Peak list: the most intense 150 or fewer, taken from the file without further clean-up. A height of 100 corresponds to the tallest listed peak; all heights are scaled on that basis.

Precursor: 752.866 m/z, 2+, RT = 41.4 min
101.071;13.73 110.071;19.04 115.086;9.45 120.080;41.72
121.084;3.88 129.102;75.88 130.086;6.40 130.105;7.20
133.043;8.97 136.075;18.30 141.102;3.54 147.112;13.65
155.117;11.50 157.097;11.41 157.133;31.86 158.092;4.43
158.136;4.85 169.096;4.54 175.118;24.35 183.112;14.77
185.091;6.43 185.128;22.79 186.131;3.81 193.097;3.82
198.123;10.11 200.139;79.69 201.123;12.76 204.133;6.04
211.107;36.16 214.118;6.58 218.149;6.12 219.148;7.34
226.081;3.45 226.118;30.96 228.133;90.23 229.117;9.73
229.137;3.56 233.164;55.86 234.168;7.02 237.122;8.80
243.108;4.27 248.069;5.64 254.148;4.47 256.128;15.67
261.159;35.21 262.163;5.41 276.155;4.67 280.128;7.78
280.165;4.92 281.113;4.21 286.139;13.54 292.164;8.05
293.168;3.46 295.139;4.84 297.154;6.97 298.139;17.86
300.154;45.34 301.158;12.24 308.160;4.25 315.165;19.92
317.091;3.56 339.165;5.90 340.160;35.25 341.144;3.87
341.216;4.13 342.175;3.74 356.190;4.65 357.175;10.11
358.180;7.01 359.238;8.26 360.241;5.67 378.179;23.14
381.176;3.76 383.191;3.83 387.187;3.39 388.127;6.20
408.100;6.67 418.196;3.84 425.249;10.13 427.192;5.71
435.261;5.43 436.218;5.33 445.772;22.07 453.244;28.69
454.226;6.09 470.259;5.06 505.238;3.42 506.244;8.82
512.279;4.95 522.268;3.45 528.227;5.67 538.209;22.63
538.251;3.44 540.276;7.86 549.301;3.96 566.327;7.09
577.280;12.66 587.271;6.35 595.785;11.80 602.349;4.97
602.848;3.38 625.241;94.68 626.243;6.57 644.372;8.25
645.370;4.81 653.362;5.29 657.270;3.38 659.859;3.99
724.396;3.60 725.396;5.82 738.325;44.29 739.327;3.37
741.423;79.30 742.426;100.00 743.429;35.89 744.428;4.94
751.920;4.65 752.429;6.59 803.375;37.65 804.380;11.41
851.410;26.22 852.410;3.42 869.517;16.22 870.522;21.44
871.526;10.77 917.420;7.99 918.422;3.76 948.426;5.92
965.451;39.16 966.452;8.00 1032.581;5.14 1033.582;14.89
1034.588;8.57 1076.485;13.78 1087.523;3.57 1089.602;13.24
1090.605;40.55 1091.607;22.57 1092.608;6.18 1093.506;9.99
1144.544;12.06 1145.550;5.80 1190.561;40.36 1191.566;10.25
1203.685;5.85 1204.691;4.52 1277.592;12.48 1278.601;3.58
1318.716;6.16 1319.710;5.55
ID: NLSPQNLISC[+57.0215]C[+57.0215]AK
Match confidence: 0.99
Other possibilities: none found
PTMs: carbamidomethylation on C10 and carbamidomethylation on C11 | Elemental formula: C61H105N19O21S2 | Protein: Tubulointerstitial nephritis antigen (TINAG, Q9UJW2) | Protein's organism: Homo sapiens | Neutral mass: 1503.717 Da | Residues whose order the peaks leave open: N1-L2
What each peak is: 101.071 (imm Q), 129.102 (y1-H2O), 130.086 (y1-NH3), 130.105 (y1-H2O M+1), 133.043 (imm C(cam)), 147.112 (y1), 200.139 (a2), 201.123 (y2-NH3), 211.107 (b2-NH3), 218.149 (y2), 228.133 (b2), 229.137 (b2 M+1), 297.154 (b3-H2O), 298.139 (b3-NH3), 315.165 (b3), 340.160 (PQN internal), 341.216 (NLI internal), 356.190 (QNL internal), 378.179 (y3), 408.100 (SC[+57.0215]C[+57.0215] internal), 427.192 (SPQN internal), 453.244 (PQNL internal), 512.279 (a5), 522.268 (b5-H2O), 538.209 (y4), 538.251 (y9-H2O++), 540.276 (b5), 566.327 (PQNLI internal), 587.271 (y10-NH3++), 595.785 (y10++), 625.241 (y5), 626.243 (y5 M+1), 653.362 (PQNLIS internal), 738.325 (y6), 739.327 (y6 M+1), 851.410 (y7), 852.410 (y7 M+1), 948.426 (y8-NH3), 965.451 (y8), 966.452 (y8 M+1), 1076.485 (y9-NH3), 1093.506 (y9), 1190.561 (y10), 1191.566 (y10 M+1), 1277.592 (y11), 1278.601 (y11 M+1)
Apparently also in the isolation window: ALDLGYKPGVEAIR (2+, m/z 751.42): 175.118 (y1), 185.128 (b2), 300.154 (b3), 359.238 (y3), 470.259 (b5), 644.372 (y6), 741.423 (y7), 869.517 (y8), 1032.581 (y9), 1089.602 (y10)

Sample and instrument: The sample was obtained from Homo sapiens. Conditions of this sample: clinical group: histologically normal; time: adult; material: kidney; extract: SDS-PAGE gel protein fractionation; method: gel fractionation, LTQ Orbitrap Velos; fraction: 11. Spectra were acquired by HCD fragmentation.